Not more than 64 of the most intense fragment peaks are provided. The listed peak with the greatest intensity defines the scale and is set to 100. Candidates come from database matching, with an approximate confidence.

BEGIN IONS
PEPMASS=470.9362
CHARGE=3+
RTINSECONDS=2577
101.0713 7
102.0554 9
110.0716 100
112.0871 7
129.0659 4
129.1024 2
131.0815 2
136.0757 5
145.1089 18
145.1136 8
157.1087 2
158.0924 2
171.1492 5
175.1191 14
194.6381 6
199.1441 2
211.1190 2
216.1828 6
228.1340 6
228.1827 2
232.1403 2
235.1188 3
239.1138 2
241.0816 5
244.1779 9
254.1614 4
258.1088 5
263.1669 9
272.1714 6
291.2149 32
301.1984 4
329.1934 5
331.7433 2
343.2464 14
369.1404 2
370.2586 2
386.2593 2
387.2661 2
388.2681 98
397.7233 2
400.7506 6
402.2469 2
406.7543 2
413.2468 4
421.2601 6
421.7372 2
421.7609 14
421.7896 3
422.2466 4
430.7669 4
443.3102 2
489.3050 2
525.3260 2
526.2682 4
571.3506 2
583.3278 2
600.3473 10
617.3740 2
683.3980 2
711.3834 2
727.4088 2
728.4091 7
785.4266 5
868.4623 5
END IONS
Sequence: [+144.1021]-VVQEQGTHPK[+144.1021]
Confidence in the match: 0.99
Modified residues: an iTRAQ 4-plex tag on the N-terminus and an iTRAQ 4-plex tag on K10
Chemical formula: C56[13C]6H103N17[15N]2O18
Calculated monoisotopic mass: 1409.7870 Da
Share of listed intensity explained: 72%
Bonds covered: 8 of 9
Protein: Myosin-9 (Myh9, Q8VDD5)
Protein positions: 546-555
Observed mass: 1409.787 Da
Marked peaks:
- imm. Q, 101.0713
- imm. E, 102.0554
- imm. H, 110.0716
- whole tag, 145.1089
- y2++, 194.6381
- internal TH-CO, 211.1190
- a1, 216.1828
- internal VQ, 228.1340
- internal HP, 235.1188
- internal TH, 239.1138
- b1, 244.1779
- internal QE, 258.1088
- y3++, 263.1669
- y1, 291.2149
- b2, 343.2464
- y2-H2O, 370.2586
- y2, 388.2681
- a3, 443.3102
- y3, 525.3260
- y8-NH3++, 526.2682
- b4, 600.3473
- y5, 683.3980
- b5-NH3, 711.3834
- b5, 728.4091
- b6, 785.4266
- b7-H2O, 868.4623

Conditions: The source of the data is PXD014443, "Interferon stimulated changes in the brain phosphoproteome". The sample analysed here came from Mus musculus. The sample: material: primary astrocytes; extract: singly phosphorylated peptides; fraction: 2. Digested with trypsin. Acquired on Q Exactive.